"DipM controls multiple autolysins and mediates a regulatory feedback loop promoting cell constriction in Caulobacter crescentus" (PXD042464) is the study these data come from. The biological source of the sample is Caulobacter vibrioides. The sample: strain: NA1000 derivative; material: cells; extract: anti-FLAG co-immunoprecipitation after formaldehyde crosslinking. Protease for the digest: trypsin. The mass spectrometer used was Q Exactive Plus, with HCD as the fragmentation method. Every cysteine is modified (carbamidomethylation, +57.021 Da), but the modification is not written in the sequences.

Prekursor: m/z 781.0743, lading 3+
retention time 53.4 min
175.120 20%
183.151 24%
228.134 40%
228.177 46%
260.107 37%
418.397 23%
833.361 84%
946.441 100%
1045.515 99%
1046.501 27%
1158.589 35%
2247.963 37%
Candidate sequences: {"VQLEM[Oxidation]GGKNPLIVLDDADLER": "good"}
Modified residues: oxidation on M5
Chemical formula: C100H169N27O35S
Calculated monoisotopic mass: 2340.1995 Da
Bond coverage: 6 of 20
Protein's organism: Caulobacter vibrioides
Neutral mass: 2340.201 Da
Order not shown by the fragments: V1-Q2, L3-L11, D15-E20
Peaks accounted for: 175.120 (y1) | 228.134 (b2) | 833.361 (y7) | 946.441 (y8) | 1045.515 (y9) | 1158.589 (y10)